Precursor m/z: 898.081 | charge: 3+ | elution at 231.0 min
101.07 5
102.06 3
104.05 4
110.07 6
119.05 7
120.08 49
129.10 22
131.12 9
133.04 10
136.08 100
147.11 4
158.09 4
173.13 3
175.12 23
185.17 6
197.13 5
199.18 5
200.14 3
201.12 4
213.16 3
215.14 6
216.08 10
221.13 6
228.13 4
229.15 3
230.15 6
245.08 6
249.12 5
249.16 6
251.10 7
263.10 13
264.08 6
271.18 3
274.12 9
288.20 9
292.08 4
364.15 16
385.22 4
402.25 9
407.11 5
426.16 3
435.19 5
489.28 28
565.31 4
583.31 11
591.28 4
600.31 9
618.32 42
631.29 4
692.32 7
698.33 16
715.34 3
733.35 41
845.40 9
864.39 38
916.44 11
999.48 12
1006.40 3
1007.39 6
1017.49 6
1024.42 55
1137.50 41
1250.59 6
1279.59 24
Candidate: (pyro)-QITKEDFATFDYILC(cam)MDESNLR
Reliability: confident, 99%
Formula: C118H178N28O40S2
Theoretical neutral mass: 2691.2197 Da
Share of listed intensity explained: 86%
Taxon: Homo sapiens
Measured neutral mass: 2691.221 Da
Order taken from the database: Q1-E5, F10-D11
Annotation: 101.07 is imm. Q | 102.06 is imm. E | 104.05 is imm. M | 120.08 is imm. F | 133.04 is imm. C(cam) | 136.08 is imm. Y | 158.09 is y1-NH3 | 175.12 is y1 | 197.13 is a2 | 200.14 is int(NL-CO) | 215.14 is int(IT) | 221.13 is int(TF-CO) | 228.13 is int(NL) | 230.15 is int(TK) | 245.08 is int(ED) | 249.12 is int(TF) | 263.10 is int(DF) | 264.08 is int(C(cam)M-CO) | 271.18 is y2-NH3 | 274.12 is int(LC(cam)) | 288.20 is y2 | 292.08 is int(C(cam)M) | 364.15 is int(TFD) | 385.22 is y3-NH3 | 402.25 is y3 | 407.11 is int(C(cam)MD) | 435.19 is int(DFAT) | 489.28 is y4 | 583.31 is b5 | 600.31 is y5-H2O | 618.32 is y5 | 631.29 is b11-H2O^2 | 698.33 is b6 | 715.34 is y6-H2O | 733.35 is y6 | 845.40 is b7 | 864.39 is y7 | 916.44 is b8 | 999.48 is b9-H2O | 1006.40 is y8-H2O | 1007.39 is y8-NH3 | 1017.49 is b9 | 1024.42 is y8 | 1137.50 is y9 | 1250.59 is y10 | 1279.59 is b11

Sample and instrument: Derived from Homo sapiens. The study maps proteome changes in primary human peripheral blood mononuclear cells after inflammatory stimulation and after additional treatment with the anti-inflammatory drug dexamethasone. This dataset holds only the cytoplasmic protein fractions of stimulated, dexamethasone-treated cells from three donors, each measured in several runs. Sample details: material: peripheral blood mononuclear cells; treatment: inflammatory stimulation plus dexamethasone; extract: cytoplasmic proteins. The proteins had been digested by trypsin. Dissociation method: HCD.